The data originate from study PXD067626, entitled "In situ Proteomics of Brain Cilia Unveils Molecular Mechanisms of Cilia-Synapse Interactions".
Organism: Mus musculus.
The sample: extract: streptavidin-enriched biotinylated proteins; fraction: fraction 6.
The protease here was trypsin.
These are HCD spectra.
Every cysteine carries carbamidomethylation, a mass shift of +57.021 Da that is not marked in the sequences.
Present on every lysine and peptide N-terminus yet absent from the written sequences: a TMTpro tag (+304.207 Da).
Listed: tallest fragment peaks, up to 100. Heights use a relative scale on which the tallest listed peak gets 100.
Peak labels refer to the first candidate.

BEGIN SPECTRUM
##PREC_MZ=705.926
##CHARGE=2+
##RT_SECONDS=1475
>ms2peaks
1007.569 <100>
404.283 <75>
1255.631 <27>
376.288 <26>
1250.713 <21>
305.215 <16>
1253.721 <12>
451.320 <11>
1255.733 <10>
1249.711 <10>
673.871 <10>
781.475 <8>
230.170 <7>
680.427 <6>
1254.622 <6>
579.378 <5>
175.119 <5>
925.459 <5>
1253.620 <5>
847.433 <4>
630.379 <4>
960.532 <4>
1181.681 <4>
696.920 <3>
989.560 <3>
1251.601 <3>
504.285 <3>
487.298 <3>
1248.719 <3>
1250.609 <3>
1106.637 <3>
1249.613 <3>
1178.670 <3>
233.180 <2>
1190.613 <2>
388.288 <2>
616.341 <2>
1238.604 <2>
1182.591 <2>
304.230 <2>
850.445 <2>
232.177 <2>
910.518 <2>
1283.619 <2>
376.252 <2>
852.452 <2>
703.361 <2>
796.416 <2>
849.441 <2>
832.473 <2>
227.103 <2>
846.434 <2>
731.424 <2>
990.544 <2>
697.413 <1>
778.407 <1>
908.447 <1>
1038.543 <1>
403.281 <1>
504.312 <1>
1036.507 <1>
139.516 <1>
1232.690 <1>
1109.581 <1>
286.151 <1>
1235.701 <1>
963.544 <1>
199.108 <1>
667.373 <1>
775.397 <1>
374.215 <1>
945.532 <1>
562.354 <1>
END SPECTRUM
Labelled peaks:
  199.108 internal PE-CO
  227.103 internal PE
  305.215 whole tag
  376.288 a1
  404.283 b1
  451.320 y1
  504.285 y6++
  562.354 y2-NH3
  579.378 y2
  630.379 b3
  680.427 y3
  696.920 prec-H2O++
  697.413 prec-NH3++
  731.424 b4
  781.475 y4
  832.473 b5
  910.518 y5
  960.532 b6
  989.560 y6-H2O
  990.544 y6-NH3
  1007.569 y6
Suggested sequence: VPETTQK (99%)
PTMs: only the fixed ones
Calculated monoisotopic mass: 1409.8375 Da
Intensity explained: 58%
From protein: GTP:AMP phosphotransferase AK3, mitochondrial (Ak3, Q9WTP7)
Protein positions: 216-222
Neutral mass: 1409.837 Da
Stretches of unproven order: none